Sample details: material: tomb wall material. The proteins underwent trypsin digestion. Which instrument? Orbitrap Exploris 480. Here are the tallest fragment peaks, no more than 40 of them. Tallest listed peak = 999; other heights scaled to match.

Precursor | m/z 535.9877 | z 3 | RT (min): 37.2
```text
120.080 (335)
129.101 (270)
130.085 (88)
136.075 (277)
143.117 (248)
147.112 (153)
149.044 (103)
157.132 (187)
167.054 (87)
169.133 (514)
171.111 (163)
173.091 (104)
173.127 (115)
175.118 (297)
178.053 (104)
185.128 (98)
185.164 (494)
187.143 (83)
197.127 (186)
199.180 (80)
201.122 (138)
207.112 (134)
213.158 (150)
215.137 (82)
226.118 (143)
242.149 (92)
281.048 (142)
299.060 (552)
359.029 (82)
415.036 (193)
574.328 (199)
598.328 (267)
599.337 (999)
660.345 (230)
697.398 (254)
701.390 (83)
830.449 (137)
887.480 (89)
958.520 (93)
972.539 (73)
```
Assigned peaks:
175.12,y_1 +R
660.35,y_5
830.45,y_7 +AV
599.34,y_10(2+) +PQK[Methyl]
697.40,y_12(2+) +PV
213.16,b_2 +VL
185.16,a_2
136.08,imm Y
Proposed sequence: VLPVPQK[Methyl]AVPYPQR 40%; alternatively something else 60%
Observed mass: 1604.941 Da